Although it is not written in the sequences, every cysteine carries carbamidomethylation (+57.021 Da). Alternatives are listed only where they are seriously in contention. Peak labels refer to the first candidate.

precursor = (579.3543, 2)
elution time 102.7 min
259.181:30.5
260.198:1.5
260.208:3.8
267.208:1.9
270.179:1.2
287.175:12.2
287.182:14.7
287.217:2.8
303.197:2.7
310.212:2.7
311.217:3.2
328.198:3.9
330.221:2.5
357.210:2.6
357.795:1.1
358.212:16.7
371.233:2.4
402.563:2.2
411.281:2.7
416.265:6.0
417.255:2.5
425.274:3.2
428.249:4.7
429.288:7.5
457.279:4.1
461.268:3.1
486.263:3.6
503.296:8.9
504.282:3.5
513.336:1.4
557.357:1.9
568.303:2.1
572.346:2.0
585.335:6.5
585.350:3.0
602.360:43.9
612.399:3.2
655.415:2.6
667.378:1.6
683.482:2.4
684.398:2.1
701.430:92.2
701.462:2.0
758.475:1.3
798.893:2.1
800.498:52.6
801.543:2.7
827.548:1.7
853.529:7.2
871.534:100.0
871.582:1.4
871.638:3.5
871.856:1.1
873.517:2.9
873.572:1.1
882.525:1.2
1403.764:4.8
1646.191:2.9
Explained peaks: a3 259.181 | internal AVV 270.179 | b3 287.175 | b4 358.212 | internal NLLS 428.249 | b5 457.279 | y5-NH3 585.335 | y5 602.360 | y6-NH3 684.398 | y6 701.430 | y7 800.498 | y8-H2O 853.529 | y8 871.534
Suggested sequence: TGKAVVNLLSR
Confidence: probable
Also possible: none found
Mods: none | Formula: C50H92N16O15 | Mass error: +1.1 ppm | Explained intensity: 73% | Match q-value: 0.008 | Measured neutral mass: 1156.694 Da | Order taken from the database: T1-K3, N7-R11

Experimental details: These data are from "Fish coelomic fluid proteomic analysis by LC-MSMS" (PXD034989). Proteins were subjected to digestion with trypsin. Mass spectrometer: timsTOF Pro.